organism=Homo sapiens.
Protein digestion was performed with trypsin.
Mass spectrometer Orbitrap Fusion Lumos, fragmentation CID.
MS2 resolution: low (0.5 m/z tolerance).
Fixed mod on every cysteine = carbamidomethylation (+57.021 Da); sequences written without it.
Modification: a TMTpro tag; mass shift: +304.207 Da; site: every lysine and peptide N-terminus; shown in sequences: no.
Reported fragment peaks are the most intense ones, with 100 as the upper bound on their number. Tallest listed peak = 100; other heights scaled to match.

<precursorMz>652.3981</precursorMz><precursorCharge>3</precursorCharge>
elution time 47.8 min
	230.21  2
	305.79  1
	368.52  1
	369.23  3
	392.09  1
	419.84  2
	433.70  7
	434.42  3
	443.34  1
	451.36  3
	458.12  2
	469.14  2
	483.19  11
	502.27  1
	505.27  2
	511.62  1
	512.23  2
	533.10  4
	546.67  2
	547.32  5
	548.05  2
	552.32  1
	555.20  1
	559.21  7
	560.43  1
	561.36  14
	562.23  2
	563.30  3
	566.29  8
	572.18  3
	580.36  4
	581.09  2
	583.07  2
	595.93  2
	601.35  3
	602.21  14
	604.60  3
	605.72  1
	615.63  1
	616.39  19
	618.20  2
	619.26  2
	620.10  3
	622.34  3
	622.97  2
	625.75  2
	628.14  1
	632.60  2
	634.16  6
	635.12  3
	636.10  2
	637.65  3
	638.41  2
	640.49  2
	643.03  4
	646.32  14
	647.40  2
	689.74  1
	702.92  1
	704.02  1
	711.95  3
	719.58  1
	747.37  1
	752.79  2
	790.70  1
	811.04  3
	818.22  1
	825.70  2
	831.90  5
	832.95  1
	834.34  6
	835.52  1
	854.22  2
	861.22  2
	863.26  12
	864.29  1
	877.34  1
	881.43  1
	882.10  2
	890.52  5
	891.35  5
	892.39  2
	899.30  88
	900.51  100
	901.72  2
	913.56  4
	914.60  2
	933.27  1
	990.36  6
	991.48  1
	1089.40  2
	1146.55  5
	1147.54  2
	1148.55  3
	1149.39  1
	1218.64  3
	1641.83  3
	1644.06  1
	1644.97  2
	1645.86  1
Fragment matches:
- 646.32: precursor-H2O(3+)
- 561.36: b5(2+)
- 483.19: b3(2+)
- 433.70: b2(2+)
- 990.36: y10
- 634.16: y6
- 834.34: y8
- 533.10: y5
- 369.23: b1(2+)
- 1218.64: y12
- 635.12: y6 isotope
- 711.95: b8(2+)
- 1089.40: y11
- 835.52: y8 isotope
- 991.48: y10 isotope
Possible identities:
1) KEVGVSITGTTVR (0.99)
Theoretical neutral mass: 1954.1708 Da
From protein: Titin (TTN, Q8WZ42)
Location: 900-912
Protein's organism: Homo sapiens
Measured neutral mass: 1954.172 Da
Order taken from the database: G4-V5, S6-I7, G9-R13